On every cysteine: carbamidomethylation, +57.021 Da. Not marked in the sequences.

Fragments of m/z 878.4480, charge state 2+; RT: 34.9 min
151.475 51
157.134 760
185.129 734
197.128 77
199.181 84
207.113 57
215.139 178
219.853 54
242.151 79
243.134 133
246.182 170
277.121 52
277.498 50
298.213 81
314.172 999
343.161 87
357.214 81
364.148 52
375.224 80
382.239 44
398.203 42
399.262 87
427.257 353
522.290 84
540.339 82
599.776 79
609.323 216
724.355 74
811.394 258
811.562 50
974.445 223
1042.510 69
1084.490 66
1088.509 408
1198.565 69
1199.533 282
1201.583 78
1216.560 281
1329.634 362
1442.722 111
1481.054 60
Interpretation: AIEILQNYSDSFEVK
ID confidence: secure, 99%
Alternative assignments: none found
Formula: C79H122N18O27
Calculated mass: 1754.8727 Da
Intensity explained: 85%
Residues the ladder does not order: A1-I2, V14-K15
Annotated peaks: 314.172 -> b3, 157.134 -> a2, 185.129 -> b2, 1088.509 -> y9, 1329.634 -> y11, 427.257 -> b4, 1199.533 -> y10-NH3, 1216.560 -> y10, 811.394 -> y7, 974.445 -> y8, 609.323 -> y5, 215.139 -> internal IE-CO, 246.182 -> y2, 243.134 -> internal IE, 1442.722 -> y12, 399.262 -> a4, 522.290 -> y4, 540.339 -> b5, 357.214 -> y3-H2O, 375.224 -> y3, 242.151 -> internal LQ, 599.776 -> y10-H2O^2+, 724.355 -> y6, 277.121 -> internal FE

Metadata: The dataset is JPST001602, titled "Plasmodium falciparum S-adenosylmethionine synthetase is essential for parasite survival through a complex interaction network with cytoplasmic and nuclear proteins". Recorded for this sample: organism: Plasmodium falciparum; strain: NF54; extract: streptavidin pull-down of biotinylated proteins; method: nanoLC-MS/MS Orbitrap Exploris 480 DDA positive mode. Proteins were cut into peptides with trypsin. Ions fragmented via HCD.